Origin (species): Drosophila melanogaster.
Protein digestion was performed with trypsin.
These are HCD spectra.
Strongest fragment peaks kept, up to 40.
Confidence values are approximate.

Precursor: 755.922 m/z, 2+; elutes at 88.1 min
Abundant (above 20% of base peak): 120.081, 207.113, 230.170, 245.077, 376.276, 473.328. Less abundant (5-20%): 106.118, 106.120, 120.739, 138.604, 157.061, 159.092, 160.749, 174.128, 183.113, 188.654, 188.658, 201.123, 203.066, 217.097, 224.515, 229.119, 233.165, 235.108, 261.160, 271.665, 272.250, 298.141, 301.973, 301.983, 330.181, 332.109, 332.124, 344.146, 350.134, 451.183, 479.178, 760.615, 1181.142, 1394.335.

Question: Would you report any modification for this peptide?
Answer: Yes, as follows: a TMT 6/10/11-plex tag on K11.

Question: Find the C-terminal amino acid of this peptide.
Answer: K = lysine.

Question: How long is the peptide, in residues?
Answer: 11 residues in total.

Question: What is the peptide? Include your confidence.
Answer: FSDEVLSFLPK[TMT6plex], 0.99

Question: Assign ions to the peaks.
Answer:
120.08,imm(F)
473.33,y2
230.17,cleaved tag
376.28,y1
207.11,a2
245.08,int(DE)
332.11,int(SDE)
203.07,int(SD)
235.11,b2
201.12,int(LS)
350.13,b3
332.12,b3-H2O
479.18,b4
183.11,int(LS-H2O)
233.17,int(FL-CO)
261.16,int(FL)
344.15,int(DEV)
217.10,b2-H2O
229.12,int(EV)
451.18,a4

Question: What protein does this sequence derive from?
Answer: Exosome complex exonuclease RRP44 (Dis3-RA, I1WYH0), residues 474 to 484; it is shared, with other genes numbering 1.

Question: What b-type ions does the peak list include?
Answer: b2, b3 and b4.

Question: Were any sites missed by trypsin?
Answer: Zero.